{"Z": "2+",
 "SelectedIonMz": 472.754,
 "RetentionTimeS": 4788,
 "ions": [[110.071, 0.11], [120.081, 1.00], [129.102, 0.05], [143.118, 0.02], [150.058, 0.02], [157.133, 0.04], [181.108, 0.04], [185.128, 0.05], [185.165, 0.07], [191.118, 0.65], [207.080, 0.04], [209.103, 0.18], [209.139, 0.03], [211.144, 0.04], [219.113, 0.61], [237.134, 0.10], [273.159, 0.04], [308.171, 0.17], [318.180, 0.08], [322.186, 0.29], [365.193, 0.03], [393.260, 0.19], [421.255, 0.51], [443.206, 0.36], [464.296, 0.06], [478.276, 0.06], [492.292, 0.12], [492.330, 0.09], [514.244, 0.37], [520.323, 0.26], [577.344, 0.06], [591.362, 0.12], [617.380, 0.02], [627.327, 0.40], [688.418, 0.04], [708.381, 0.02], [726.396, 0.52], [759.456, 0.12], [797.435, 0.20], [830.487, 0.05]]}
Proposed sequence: FAVIAHVGM
ID confidence: 99%
Modified residues: none
Formula: C44H69N11O10S
Theoretical neutral mass: 943.4950 Da
Explained intensity: 80%
Bond coverage: 7 of 8
Protein's organism: Homo sapiens
Precursor neutral mass: 943.493 Da
Order not fixed by the main ion series: H6-V7
Labelled peaks: 110.07 [imm. H] | 120.08 [imm. F] | 150.06 [y1+] | 157.13 [IA-CO internal] | 181.11 [AH-CO internal] | 185.13 [IA internal] | 191.12 [a2+] | 207.08 [y2+] | 209.10 [AH internal] | 209.14 [HV-CO internal] | 219.11 [b2+] | 237.13 [HV internal] | 308.17 [AHV internal] | 318.18 [b3+] | 322.19 [IAH internal] | 365.19 [AHVG internal] | 421.26 [VIAH internal] | 443.21 [y4+] | 514.24 [y5+] | 627.33 [y6+] | 726.40 [y7+] | 797.44 [y8+]

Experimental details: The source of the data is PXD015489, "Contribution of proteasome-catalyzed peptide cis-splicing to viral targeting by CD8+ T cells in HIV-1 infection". This one is from Homo sapiens. Sample conditions: strain: CD4.221 HLA-C*03:03 transfectant; material: B cell line cells; treatment: HIV-1 NL4-3 infection; extract: HLA class I-bound peptides (W6/32 immunoprecipitation). Prep note: protease digestion skipped. The experiment used Orbitrap Fusion Lumos as its mass spectrometer.